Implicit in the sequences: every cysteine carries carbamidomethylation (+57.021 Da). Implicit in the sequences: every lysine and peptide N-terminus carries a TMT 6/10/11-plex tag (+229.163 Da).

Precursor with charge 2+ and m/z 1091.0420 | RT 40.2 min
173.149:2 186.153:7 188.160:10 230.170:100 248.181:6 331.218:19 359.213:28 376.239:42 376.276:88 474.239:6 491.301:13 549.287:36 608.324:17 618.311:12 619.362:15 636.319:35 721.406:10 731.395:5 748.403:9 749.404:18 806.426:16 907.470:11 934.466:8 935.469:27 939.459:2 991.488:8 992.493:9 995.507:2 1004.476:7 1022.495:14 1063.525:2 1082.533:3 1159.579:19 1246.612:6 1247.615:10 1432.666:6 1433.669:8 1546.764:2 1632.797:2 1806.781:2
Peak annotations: {"376.276": "y1+ +K", "491.301": "y2+ +D", "619.362": "y3+ +Q", "748.403": "y4+ +E", "934.466": "y6+ +GE", "991.488": "y7+ +G", "1159.579": "y9+ +PA", "1246.612": "y10+ +S", "1432.666": "y12+ +GE", "1632.797": "y14+ +SL", "359.213": "b1+ +E", "549.287": "b2+ +W[Trp->Kynurenin]", "636.319": "b3+ +S", "749.404": "b4+ +L", "806.426": "b5+ +G", "935.469": "b6+ +E", "1022.495": "b7+ +S", "1247.615": "b10+ +PAG", "1433.669": "b12+ +GE", "618.311": "b3-H2O+", "731.395": "b4-H2O+", "331.218": "a1+", "608.324": "a3+", "721.406": "a4+", "907.470": "a6+", "1082.533": "precursor-NH3++", "230.170": "cleaved tag", "992.493": "y7+ isotope"}
Call: EW[Trp->Kynurenin]SLGESPAGGEEQDK
Match confidence: very likely, 90%
Mods: oxidation to kynurenine on W2
Elemental formula: C87[13C]8H147N21[15N]2O35
Theoretical neutral mass: 2180.0639 Da
Error: +2.5 ppm
Protein match: Myosin-binding protein C, slow-type (Mybpc1, A0A571BEN1)
Organism: Mus musculus
Precursor neutral mass: 2180.069 Da
Residues whose order the peaks leave open: P8-A9, G11-E12

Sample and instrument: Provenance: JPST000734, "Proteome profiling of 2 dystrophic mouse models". The specimen is from Mus musculus. Sample conditions: strain: C57BL/6 background; material: tibialis anterior muscle; health: mixed: healthy and Duchenne muscular dystrophy models; time: 80 weeks of age; multiplexed genotypes: wild type, mdx, mdx52 (3 mice each); fraction: IEF fraction 13. The protein sample was treated with trypsin for digestion. Measured on Q Exactive (HCD).